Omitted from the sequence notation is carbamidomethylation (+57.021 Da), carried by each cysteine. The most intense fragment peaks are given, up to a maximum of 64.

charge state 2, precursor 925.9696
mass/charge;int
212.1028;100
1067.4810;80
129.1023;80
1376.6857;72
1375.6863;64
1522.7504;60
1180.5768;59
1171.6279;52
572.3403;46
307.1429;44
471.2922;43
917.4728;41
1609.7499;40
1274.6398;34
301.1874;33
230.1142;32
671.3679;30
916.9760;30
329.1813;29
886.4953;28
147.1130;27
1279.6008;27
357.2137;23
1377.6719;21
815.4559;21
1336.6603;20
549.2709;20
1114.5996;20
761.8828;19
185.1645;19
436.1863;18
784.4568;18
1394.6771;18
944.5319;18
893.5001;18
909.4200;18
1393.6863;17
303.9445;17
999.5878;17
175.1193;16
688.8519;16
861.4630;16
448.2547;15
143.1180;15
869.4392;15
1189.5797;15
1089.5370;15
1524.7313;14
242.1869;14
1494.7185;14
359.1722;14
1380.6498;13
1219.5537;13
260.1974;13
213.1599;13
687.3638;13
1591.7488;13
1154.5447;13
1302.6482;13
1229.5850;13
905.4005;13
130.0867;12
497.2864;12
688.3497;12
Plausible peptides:
* GTAVFTCDIAKDTPNIK	high, 99%
Modifications: only the fixed ones
Chemical formula: C80H131N21O27S
Error: +0.1 ppm
Share of listed intensity explained: 55%
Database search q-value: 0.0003
Protein's organism: Mus musculus
Residues whose order the peaks leave open: G1-A3, P14-N15
Ions assigned: 147.1130: y(1); 260.1974: y(2); 471.2922: y(4); 572.3403: y(5); 687.3638: y(6); 815.4559: y(7); 886.4953: y(8); 999.5878: y(9); 1114.5996: y(10); 1274.6398: y(11); 1375.6863: y(12); 688.3497: y(12)++; 1522.7504: y(13); 761.8828: y(13)++; 230.1142: b(3); 329.1813: b(4); 1279.6008: b(12); 1380.6498: b(13); 1591.7488: b(15); 129.1023: y(1)-H2O; 130.0867: y(1)-NH3; 242.1869: y(2)-H2O; 357.2137: y(3)-NH3; 212.1028: b(3)-H2O; 301.1874: a(4); 916.9760: parent-H2O++; 688.8519: y(12)++ iso1; 917.4728: parent-H2O++ iso1; 1376.6857: y(12) iso1

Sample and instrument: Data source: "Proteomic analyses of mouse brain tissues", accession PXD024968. organism=Mus musculus. Protease for the digest: trypsin. MS2 spectra: HCD, acquired on Q Exactive HF.